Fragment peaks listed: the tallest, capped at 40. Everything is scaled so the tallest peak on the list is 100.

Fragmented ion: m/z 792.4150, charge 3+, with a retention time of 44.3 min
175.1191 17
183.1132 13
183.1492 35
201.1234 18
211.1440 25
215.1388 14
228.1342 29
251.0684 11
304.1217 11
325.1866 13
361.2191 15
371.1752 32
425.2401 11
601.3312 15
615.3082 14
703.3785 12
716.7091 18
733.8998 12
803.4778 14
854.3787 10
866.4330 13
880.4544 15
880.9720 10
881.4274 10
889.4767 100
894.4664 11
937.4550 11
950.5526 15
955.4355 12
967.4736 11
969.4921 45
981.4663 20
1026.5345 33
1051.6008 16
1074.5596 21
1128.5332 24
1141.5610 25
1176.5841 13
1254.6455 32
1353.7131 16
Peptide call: INPLC(+57.02)PVDLVIDHSVQVDVSR
Confidence: near certain
Other possibilities: nothing close
Chemical formula: C103H171N29O33S | Monoisotopic mass: 2374.2315 Da | Intensity explained: 62% | Backbone bonds with an ion: 12 of 20 | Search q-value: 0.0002
Fragment annotation:
* 175.1191 = y1+
* 183.1492 = int. PL-CO
* 211.1440 = int. PL
* 228.1342 = b2+
* 325.1866 = b3+
* 361.2191 = y3+
* 371.1752 = int. PLC(+57.02)
* 425.2401 = int. PVDL
* 703.3785 = y6+
* 716.7091 = y19+++
* 733.8998 = y13++
* 889.4767 = y8+
* 969.4921 = y17++
* 1026.5345 = y9+
* 1074.5596 = y19++
* 1141.5610 = y10+
* 1254.6455 = y11+
* 1353.7131 = y12+

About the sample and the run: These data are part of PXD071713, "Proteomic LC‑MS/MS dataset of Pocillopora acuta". Organism(s): Pocillopora acuta. Sample conditions: material: whole larvae (pool of 10); time: planula larva. Cleavage enzyme: trypsin. MS instrument: Q Exactive HF | fragmentation: HCD.